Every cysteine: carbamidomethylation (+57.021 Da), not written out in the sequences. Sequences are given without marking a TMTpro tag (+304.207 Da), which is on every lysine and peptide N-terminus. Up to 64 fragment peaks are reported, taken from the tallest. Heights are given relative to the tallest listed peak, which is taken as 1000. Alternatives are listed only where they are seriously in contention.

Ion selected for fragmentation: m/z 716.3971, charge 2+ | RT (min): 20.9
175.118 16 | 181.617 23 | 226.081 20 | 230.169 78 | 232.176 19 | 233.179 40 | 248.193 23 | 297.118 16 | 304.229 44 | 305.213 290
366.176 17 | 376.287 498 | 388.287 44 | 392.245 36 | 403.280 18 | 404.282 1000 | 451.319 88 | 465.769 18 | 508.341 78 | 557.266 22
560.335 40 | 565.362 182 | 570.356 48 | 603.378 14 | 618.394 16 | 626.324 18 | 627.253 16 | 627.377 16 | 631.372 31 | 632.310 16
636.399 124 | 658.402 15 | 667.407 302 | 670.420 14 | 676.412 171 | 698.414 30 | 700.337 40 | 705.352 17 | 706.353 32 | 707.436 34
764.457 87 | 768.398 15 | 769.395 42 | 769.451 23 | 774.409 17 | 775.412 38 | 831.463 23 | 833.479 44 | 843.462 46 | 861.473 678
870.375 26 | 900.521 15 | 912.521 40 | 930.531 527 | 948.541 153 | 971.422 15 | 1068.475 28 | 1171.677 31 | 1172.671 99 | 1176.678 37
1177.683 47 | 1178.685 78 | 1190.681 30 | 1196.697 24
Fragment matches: whole tag at 305.21, a1 at 376.29, b1 at 404.28, y1 at 451.32, y8-H3PO4++ at 465.77, y2 at 508.34, y3 at 565.36, b3-H3PO4 at 570.36, b4-H3PO4 at 627.38, y4 at 636.40, precursor-H3PO4++ at 667.41, b5-H3PO4 at 698.41, y5 at 707.44, y6 at 764.46, b6-H3PO4 at 769.45, y7-H3PO4 at 833.48, y8-H3PO4 at 930.53
First choice: VPS(+79.97)GAAGGK [99%]
Modifications: phosphorylation on S3
Calculated mass: 1430.7780 Da
Mass error: +1.2 ppm
Bonds covered: 7 of 8
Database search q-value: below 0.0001
Source protein: Protein scribble homolog (SCRIB, Q14160)
Location: 1283-1291
Taxon: Homo sapiens
Residues whose order the peaks leave open: P2-S3

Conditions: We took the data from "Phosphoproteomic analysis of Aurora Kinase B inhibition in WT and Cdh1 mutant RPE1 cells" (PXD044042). The sample was prepared from Homo sapiens. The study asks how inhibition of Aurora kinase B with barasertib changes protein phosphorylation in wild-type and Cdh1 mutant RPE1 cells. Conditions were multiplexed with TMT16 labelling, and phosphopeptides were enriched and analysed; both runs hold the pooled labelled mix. Experimental condition: strain: RPE1; material: cells; tmt mix: wild type and Cdh1 mutant, barasertib and untreated. The peptides result from digestion with trypsin. MS instrument: Orbitrap Eclipse | fragmentation: HCD.